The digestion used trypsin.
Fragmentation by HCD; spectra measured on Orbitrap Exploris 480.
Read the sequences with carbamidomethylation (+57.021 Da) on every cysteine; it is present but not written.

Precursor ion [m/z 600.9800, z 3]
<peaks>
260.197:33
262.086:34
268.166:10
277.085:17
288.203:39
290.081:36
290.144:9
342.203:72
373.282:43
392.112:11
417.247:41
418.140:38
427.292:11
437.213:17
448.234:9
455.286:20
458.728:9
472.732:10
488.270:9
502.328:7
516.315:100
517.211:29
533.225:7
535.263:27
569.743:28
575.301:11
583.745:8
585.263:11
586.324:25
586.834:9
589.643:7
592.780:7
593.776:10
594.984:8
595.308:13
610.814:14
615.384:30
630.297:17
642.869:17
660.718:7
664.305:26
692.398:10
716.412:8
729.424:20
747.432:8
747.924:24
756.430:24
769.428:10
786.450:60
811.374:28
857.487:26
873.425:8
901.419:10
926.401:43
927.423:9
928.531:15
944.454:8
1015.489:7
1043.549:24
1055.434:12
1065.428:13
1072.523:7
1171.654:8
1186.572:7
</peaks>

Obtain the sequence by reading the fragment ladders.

Charge 3+ and m/z 600.9800 put the neutral mass of the precursor at 1799.918 Da.

Beginning at water plus a proton (19.018), read the y ions from the C-terminus:
y2 288.203: +269.185 = possibly L/I + R
y3 417.247: +129.044 = E
y4 516.315: +99.068 = V
y5 615.384: +99.069 = V
y6 729.424: +114.040 = N
y7 786.450: +57.026 = G
y8 857.487: +71.037 = A
y9 928.531: +71.044 = A
y10 1043.549: +115.018 = D
y11 1171.654: +128.105 = K
Last y ion to MH+: 629.27 = residues left unassigned

We read the b series from the N-terminus, starting from a proton (1.007):
b2 290.081: +289.074 = possibly C(+57.02) + E
b3 418.140: +128.059 = Q
b4 517.211: +99.071 = V
b5 630.297: +113.086 = L/I
b7 873.425: +243.128 = possibly D + K, or R + S
b8 944.454: +71.029 = A
b9 1015.489: +71.035 = A
b10 1072.523: +57.034 = G
b11 1186.572: +114.049 = N

Sequence with mass gaps: [gap 289.074]QVLKDAAGNVVE[gap 269.185]. Each L may be isoleucine.

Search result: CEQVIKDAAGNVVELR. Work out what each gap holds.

289.074 Da is C[Carbamidomethyl]E, whose residues add up to 289.073.
269.185 Da is LR, whose residues add up to 269.185.
The whole peptide comes to 1799.920 Da, against 1799.918 measured.

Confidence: confident
Fragment matches: {"288.20": "y_2", "417.25": "y_3", "516.32": "y_4", "615.38": "y_5", "729.42": "y_6", "786.45": "y_7", "857.49": "y_8", "928.53": "y_9", "1043.55": "y_10", "1171.65": "y_11", "586.32": "y_11 2+", "642.87": "y_12 2+", "692.40": "y_13 2+", "756.43": "y_14 2+", "290.08": "b_2", "418.14": "b_3", "517.21": "b_4", "630.30": "b_5", "873.43": "b_7", "437.21": "b_7 2+", "944.45": "b_8", "472.73": "b_8 2+", "1015.49": "b_9", "1072.52": "b_10", "1186.57": "b_11", "593.78": "b_11 2+", "769.43": "y_7-NH3", "747.43": "y_14-H2O 2+", "747.92": "y_14-NH3 2+", "927.42": "b_8-NH3", "585.26": "b_11-NH3 2+", "262.09": "a_2", "594.98": "parent-H2O 3+", "595.31": "parent-NH3 3+", "342.20": "internal VEL"}
Probable second peptide in the scan: M[Oxidation]EDFESSWR, charge 2, m/z 601.74; its peaks: b_2 277.09, b_3 392.11, y_3 448.23, y_4 535.26, y_5 664.31, y_6 811.37, y_7 926.40